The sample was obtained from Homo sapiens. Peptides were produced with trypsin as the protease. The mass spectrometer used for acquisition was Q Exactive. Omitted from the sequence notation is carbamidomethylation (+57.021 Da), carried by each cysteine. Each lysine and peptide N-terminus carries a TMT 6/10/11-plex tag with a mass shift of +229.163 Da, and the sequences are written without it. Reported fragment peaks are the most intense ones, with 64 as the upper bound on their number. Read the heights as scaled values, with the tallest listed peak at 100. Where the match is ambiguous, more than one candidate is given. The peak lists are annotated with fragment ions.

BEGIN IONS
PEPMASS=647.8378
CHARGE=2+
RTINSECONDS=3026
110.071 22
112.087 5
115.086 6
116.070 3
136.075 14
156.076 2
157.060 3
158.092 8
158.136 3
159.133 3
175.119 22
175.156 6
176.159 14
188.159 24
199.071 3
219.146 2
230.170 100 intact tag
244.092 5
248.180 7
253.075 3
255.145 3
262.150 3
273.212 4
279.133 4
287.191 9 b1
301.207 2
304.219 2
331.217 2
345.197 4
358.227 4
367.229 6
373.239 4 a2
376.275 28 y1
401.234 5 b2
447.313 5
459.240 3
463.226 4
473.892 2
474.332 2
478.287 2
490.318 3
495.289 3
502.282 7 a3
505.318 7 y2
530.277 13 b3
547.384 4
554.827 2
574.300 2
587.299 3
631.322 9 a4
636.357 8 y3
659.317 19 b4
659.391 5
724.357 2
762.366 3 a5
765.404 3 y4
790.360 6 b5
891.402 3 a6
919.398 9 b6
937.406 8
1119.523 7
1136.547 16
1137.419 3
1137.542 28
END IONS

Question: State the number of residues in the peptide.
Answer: 7 amino acid residues.

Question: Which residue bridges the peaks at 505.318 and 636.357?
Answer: The peaks are 131.039 apart, matching methionine (M) with residue mass 131.040.

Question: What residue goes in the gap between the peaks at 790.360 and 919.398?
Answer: Here the gap is 129.038, a match for glutamate (E) with its residue mass of 129.043.

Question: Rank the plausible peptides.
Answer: GNEEMEK, probability 0.99

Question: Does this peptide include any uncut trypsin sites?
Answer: There are none.